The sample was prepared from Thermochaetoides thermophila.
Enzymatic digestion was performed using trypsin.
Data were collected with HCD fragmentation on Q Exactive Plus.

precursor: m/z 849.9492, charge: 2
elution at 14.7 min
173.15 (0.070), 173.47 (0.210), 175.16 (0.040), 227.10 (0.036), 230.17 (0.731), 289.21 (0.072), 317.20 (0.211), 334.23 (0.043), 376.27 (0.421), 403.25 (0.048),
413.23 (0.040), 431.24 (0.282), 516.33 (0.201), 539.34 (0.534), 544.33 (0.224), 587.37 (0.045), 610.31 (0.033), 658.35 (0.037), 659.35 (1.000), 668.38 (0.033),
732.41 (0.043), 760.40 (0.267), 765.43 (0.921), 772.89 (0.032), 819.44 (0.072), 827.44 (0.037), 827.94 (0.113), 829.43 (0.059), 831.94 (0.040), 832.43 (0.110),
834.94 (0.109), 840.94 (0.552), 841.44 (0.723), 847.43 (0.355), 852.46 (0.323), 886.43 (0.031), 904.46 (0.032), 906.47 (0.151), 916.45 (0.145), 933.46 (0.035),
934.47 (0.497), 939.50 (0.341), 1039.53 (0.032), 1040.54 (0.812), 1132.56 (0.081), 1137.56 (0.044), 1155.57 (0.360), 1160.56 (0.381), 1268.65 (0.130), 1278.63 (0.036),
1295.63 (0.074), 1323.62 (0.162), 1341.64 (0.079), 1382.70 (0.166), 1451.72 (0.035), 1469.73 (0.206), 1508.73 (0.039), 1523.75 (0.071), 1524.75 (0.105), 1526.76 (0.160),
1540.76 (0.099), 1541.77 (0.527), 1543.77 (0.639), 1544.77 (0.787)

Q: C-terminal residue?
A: Residue: lysine (K).

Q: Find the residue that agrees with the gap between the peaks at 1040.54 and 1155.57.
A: The gap comes to 115.03. The residue that fits is aspartate (D), residue mass 115.03.

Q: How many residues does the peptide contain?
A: 11 residues.

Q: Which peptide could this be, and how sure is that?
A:
  [TMT6plex]-SNLDTSSPEYK[TMT6plex] (secure, 99%)

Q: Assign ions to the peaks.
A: 376.27 [y1]; 539.34 [y2]; 668.38 [y3]; 765.43 [y4]; 852.46 [y5]; 939.50 [y6]; 1040.54 [y7]; 1155.57 [y8]; 1268.65 [y9]; 1382.70 [y10]; 317.20 [b1]; 431.24 [b2]; 544.33 [b3]; 659.35 [b4]; 760.40 [b5]; 847.43 [b6]; 934.47 [b7]; 1160.56 [b9]; 1323.62 [b10]; 1137.56 [y8-H2O]; 413.23 [b2-H2O]; 829.43 [b6-H2O]; 916.45 [b7-H2O]; 289.21 [a1]; 403.25 [a2]; 516.33 [a3]; 732.41 [a5]; 819.44 [a6]; 906.47 [a7]; 1132.56 [a9]; 1295.63 [a10]; 840.94 [prec-H2O(2+)]; 841.44 [prec-NH3(2+)]; 227.10 [int PE]; 230.17 [intact tag]

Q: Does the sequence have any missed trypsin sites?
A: Zero.

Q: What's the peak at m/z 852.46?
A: For m/z 852.46, the assignment is y5: the last 5 residues (SPEYK), charge 1+.

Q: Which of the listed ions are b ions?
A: b1, b2, b3, b4, b5, b6, b7, b9 and b10.